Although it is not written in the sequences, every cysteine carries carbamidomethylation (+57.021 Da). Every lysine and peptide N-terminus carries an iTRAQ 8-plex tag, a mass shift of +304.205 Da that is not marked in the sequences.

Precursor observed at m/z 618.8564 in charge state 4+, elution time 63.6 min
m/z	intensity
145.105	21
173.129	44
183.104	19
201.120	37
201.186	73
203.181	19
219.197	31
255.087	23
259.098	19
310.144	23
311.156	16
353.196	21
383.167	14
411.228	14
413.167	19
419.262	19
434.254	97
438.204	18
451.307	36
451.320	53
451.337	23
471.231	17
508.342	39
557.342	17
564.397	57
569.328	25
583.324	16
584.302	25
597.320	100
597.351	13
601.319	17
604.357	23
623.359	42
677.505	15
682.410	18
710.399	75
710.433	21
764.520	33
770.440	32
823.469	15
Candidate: EYLIDNSLDDLISILK
Confidence: highly likely, 90%
PTMs: only the fixed ones | Calculated monoisotopic mass: 2471.3984 Da | Error: -0.8 ppm | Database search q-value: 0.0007
Fragment ions: b2 = 597.320, b1 = 434.254, b3 = 710.399, y2 = 564.397, y1 = 451.320, y4 = 764.520, a2 = 569.328, a3 = 682.410

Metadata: The material is from Arachis hypogaea. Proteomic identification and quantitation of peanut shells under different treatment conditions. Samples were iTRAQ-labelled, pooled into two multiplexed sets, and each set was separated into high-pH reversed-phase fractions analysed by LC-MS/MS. Sample details: run type: fraction series; material: shell; extract: high-pH reversed-phase peptide fraction; itraq channels: mixed treatment conditions. Protease for the digest: trypsin. The instrument in this experiment was TripleTOF 5600.